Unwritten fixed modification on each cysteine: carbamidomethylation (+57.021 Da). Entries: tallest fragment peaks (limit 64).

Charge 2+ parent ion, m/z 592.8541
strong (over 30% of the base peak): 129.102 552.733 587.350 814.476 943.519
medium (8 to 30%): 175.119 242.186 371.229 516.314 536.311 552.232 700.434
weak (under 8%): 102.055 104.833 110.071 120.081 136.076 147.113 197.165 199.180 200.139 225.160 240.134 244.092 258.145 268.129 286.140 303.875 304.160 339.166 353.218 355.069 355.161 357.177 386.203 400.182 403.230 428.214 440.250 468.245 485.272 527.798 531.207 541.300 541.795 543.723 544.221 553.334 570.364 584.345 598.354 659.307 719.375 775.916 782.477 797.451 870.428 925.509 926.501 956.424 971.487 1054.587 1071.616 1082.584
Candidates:
1. LKENIAIVER - 99%
Monoisotopic mass: 1183.6925 Da; Precursor mass error: +1.0 ppm; Share of listed intensity explained: 59%; Bonds covered: 9 of 9; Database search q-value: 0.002; Precursor neutral mass: 1183.694 Da; Cleavage: one end was not made by the enzyme; Order not fixed by the main ion series: none
Fragment annotation:
- 175.119: y1+ +R
- 304.160: y2+ +E
- 403.230: y3+ +V
- 516.314: y4+ +I
- 587.350: y5+ +A
- 700.434: y6+ +I
- 814.476: y7+ +N
- 943.519: y8+ +E
- 1071.616: y9+ +K
- 536.311: y9++
- 242.186: b2+ +LK
- 371.229: b3+ +E
- 485.272: b4+ +N
- 598.354: b5+ +I
- 782.477: b7+ +AI
- 386.203: y3-NH3+
- 797.451: y7-NH3+
- 925.509: y8-H2O+
- 926.501: y8-NH3+
- 1054.587: y9-NH3+
- 527.798: y9-NH3++
- 225.160: b2-NH3+
- 353.218: b3-H2O+
- 468.245: b4-NH3+
- 570.364: a5+
- 584.345: prec-NH3++
- 240.134: int. KE-H2O
- 244.092: int. EN
- 258.145: int. KE
- 339.166: int. ENI-H2O
- 357.177: int. ENI
- 428.214: int. ENIA
- 102.055: immonium E

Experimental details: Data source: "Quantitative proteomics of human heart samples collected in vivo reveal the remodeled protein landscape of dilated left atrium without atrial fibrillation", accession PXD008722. The sample comes from Homo sapiens. Conditions of this sample: material: right atrium biopsy; clinical group: mitral valve regurgitation; fraction: 6. The digesting enzyme was trypsin. Note that the data were acquired on Q Exactive with HCD fragmentation.